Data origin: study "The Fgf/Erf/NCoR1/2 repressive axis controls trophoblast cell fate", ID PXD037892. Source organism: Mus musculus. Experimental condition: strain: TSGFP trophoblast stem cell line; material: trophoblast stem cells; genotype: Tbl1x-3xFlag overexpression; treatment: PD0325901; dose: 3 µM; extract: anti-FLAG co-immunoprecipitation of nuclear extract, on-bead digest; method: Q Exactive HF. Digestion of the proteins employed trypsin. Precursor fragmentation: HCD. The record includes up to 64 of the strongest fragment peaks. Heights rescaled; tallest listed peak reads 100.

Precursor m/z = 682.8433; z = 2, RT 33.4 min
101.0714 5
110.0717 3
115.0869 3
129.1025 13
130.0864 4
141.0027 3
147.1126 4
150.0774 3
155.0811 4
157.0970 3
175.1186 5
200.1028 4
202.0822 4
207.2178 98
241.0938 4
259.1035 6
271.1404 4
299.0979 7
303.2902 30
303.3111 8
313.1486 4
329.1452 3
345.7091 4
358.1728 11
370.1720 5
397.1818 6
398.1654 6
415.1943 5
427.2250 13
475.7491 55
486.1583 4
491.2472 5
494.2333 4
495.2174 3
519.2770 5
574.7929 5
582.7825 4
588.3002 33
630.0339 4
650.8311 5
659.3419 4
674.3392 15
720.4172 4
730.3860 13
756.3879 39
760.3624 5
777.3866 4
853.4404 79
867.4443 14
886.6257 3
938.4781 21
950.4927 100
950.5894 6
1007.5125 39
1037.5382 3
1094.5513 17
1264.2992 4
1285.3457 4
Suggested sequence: VGNSGPPPAPSQEK (confident)
Modified residues: none; Molecular formula: C58H93N17O21; Monoisotopic mass: 1363.6732 Da; Precursor error: -0.8 ppm; Explained intensity: 65%; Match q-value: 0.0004; Measured neutral mass: 1363.672 Da
Identified fragments:
101.0714  immonium Q
129.1025  a_2
130.0864  y_1-NH3
147.1126  y_1
155.0811  int. GP
157.0970  b_2
202.0822  int. NS
241.0938  int. GNS-H2O
259.1035  int. GNS
271.1404  b_3
313.1486  int. PSQ
358.1728  b_4
397.1818  b_5-H2O
398.1654  b_5-NH3
415.1943  b_5
427.2250  y_8++
475.7491  y_9++
491.2472  y_4
494.2333  b_6-H2O
495.2174  b_6-NH3
588.3002  y_5
659.3419  y_6
674.3392  parent-NH3++
756.3879  y_7
760.3624  b_9-NH3
777.3866  b_9
853.4404  y_8
950.4927  y_9
1007.5125  y_10
1094.5513  y_11